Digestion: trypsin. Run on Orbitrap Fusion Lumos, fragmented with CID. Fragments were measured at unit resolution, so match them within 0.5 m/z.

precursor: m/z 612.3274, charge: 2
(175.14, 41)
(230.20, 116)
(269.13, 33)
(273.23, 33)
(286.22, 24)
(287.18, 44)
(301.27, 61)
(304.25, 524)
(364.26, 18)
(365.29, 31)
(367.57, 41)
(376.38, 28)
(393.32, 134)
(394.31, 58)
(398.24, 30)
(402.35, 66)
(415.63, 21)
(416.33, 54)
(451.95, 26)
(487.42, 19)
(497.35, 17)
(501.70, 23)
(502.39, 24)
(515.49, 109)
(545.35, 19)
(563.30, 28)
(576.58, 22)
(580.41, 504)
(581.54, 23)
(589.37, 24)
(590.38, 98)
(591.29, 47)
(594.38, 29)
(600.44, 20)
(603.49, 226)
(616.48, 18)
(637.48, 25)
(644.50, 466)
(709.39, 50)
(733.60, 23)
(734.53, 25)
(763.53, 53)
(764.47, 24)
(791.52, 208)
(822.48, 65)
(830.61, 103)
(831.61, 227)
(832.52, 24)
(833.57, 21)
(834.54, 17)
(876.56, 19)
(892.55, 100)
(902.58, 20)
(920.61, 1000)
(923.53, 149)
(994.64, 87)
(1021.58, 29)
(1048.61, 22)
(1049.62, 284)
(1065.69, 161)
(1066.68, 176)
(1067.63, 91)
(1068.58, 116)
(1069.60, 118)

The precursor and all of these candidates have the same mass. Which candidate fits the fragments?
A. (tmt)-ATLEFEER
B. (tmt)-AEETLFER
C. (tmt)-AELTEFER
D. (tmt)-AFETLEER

A, sequence (tmt)-ATLEFEER. Ion types: b and y; matched: 13 for A, 6 for B, 8 for C and 8 for D.

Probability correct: 99%
Fragment assignments:
175.14: y1
273.23: a1
286.22: y2-H2O
287.18: y2-NH3
301.27: b1
304.25: y2
402.35: b2
416.33: y3-NH3
487.42: a3
515.49: b3
563.30: y4-NH3
580.41: y4
581.54: y4 M+1
603.49: precursor-H2O^2
644.50: b4
709.39: y5
763.53: a5
791.52: b5
822.48: y6
892.55: a6
902.58: b6-H2O
920.61: b6
923.53: y7
1021.58: a7
1049.62: b7